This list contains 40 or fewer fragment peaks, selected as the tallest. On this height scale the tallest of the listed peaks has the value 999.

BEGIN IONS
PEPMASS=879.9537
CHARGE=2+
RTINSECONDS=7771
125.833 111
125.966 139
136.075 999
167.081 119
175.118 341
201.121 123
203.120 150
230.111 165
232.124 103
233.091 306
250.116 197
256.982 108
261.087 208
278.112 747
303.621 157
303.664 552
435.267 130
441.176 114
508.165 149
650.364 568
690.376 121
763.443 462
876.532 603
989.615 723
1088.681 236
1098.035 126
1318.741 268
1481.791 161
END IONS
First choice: YNYDDVLLLSQFIR [firm, 99%]
Chemical formula: C82H123N19O24; Mass error: -3.4 ppm; Explained intensity: 74%; Precursor neutral mass: 1757.893 Da; Order taken from the database: Y1-N2, S10-Q11, F12-I13
Labelled peaks: {"immonium Y": 136.075, "b2": 278.112, "y8": 989.615, "y7": 876.532, "y5": 650.364, "y6": 763.443, "y1": 175.118, "y11": 1318.741, "y9": 1088.681, "b2-17": 261.087, "a2": 250.116, "y12": 1481.791, "internal NYDD": 508.165, "y3": 435.267, "internal LS": 201.121, "b3": 441.176}

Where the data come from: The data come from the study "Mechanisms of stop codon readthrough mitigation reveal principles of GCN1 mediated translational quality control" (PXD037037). The study's record names Caenorhabditis elegans and Homo sapiens. Enzyme used for proteolysis: trypsin. Acquisition details: instrument Q Exactive HF, fragmentation HCD.